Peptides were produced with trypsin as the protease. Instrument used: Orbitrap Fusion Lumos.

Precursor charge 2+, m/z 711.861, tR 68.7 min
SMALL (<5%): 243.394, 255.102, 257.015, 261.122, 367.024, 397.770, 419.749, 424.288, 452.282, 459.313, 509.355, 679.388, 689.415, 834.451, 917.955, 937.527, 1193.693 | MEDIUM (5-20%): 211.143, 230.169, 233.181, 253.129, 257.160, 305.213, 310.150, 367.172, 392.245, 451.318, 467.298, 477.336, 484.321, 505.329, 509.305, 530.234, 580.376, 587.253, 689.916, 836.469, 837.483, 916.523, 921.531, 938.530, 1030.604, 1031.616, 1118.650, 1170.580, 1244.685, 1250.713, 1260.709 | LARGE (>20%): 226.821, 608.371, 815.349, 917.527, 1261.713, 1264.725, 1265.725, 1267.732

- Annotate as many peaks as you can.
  {"y2": 253.129, "y3": 310.150, "y4": 367.172, "y5": 530.234, "y6": 587.253, "y8": 815.349, "b1": 452.282, "b2": 509.305, "b3": 608.371, "b5": 836.469, "b9": 1170.580, "a1": 424.288, "a3": 580.376, "whole tag": 305.213}

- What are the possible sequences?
  1) (tmtpro)-FGVPMGYGGPH, 99%

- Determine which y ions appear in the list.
  y2, y3, y4, y5, y6 and y8.

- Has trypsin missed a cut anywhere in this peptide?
  No, none.